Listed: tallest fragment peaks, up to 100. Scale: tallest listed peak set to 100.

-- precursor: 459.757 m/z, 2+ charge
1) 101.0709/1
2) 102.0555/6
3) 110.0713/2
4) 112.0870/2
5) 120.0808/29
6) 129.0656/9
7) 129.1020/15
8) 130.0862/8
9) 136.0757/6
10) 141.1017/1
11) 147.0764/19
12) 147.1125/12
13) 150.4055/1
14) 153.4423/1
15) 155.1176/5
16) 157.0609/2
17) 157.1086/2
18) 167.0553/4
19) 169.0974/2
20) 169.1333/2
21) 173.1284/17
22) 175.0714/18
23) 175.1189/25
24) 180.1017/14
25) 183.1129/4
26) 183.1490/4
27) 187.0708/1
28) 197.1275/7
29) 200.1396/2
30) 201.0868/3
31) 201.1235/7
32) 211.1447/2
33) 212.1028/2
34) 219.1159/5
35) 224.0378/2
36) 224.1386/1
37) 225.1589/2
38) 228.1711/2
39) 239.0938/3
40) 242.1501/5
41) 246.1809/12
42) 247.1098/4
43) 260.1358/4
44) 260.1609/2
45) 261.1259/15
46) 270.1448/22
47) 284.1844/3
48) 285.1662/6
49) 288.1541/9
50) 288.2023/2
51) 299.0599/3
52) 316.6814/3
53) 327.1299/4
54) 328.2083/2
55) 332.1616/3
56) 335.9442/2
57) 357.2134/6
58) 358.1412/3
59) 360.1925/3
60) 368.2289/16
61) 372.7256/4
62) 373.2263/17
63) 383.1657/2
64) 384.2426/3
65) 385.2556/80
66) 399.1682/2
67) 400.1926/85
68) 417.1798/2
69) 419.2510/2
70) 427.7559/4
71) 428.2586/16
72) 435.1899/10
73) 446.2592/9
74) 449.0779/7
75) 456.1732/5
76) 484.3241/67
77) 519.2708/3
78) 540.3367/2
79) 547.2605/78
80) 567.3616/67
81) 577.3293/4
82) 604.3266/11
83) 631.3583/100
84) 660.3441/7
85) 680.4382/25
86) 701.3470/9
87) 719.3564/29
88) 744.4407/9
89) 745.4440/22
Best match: SSIM[Oxidation]VPLR
Reliability: firm
Elemental formula: C39H71N11O12S; Backbone bonds with an ion: 6 of 7; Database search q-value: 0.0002; Taxon: Drosophila melanogaster; Observed mass: 917.499 Da; Residues whose order the peaks leave open: none
Peak assignments: immonium R-NH3 (112.0870), a2 (147.0764), b2-H2O (157.0609), y1-H2O (157.1086), b2 (175.0714), y1 (175.1189), a3 (260.1609), b3-H2O (270.1448), b3 (288.1541), y2 (288.2023), internal IM[Oxidation]V (360.1925), y3-NH3 (368.2289), y6++ (372.7256), y3 (385.2556), b4-H2O (417.1798), prec-CH4SO++ (427.7559), b4 (435.1899), y4 (484.3241), y5-CH4SO (567.3616), y5 (631.3583), y6 (744.4407)

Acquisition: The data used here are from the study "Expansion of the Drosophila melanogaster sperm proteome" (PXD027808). Sampled organism(s): Drosophila melanogaster. Experimental condition: strain: w1118; material: sperm from seminal vesicles; time: 7 days old; medium: cornmeal medium. Proteins were proteolysed with trypsin. MS/MS acquired on Q Exactive.